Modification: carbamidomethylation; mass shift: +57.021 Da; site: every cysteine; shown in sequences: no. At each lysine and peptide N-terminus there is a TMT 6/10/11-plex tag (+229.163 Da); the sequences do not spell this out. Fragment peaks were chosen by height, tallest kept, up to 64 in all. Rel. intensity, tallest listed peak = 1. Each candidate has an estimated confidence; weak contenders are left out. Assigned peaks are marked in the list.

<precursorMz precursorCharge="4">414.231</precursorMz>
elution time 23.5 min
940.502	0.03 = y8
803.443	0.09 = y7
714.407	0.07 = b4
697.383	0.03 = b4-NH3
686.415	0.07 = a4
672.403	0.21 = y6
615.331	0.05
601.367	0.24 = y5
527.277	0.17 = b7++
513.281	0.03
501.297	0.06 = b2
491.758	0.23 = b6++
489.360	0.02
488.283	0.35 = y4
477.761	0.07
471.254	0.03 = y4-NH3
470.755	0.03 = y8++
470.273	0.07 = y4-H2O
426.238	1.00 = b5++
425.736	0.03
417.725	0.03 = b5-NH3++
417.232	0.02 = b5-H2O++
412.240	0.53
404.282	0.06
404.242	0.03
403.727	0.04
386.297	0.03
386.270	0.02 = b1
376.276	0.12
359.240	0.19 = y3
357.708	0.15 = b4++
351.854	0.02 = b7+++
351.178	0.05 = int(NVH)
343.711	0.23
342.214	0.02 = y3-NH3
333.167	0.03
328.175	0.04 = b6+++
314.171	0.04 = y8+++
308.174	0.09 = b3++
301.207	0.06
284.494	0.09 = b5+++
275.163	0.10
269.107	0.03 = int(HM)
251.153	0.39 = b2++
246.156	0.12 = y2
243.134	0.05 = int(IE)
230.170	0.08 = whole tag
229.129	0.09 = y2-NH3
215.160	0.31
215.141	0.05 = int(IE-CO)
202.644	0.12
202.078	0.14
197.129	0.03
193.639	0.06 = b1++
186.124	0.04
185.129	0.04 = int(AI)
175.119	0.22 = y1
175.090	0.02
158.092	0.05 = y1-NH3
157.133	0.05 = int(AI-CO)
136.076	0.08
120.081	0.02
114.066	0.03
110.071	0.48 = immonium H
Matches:
#1 RN(deam)NVHMAIEIAR | near certain, 99%
Mods: deamidation on N2
Elemental formula: C67[13C]4H121N22[15N]O20S
Calculated mass: 1652.8983 Da
Cleavages seen: 11 of 11
Protein: glutaryl-CoA dehydrogenase (ETF) (EU348_21360, A0A411DTB2)
Location: 330-341
Neutral mass: 1652.895 Da
Order not fixed by the main ion series: none

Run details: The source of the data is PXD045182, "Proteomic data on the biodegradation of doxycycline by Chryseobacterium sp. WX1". The sample originates from Chryseobacterium sp. P567. Sample details: strain: WX1; material: cells; time: 24 h; medium: doxycycline degradation medium. Digestion protease: trypsin. Instrument used: Orbitrap Exploris 480. Fragmentation used: HCD.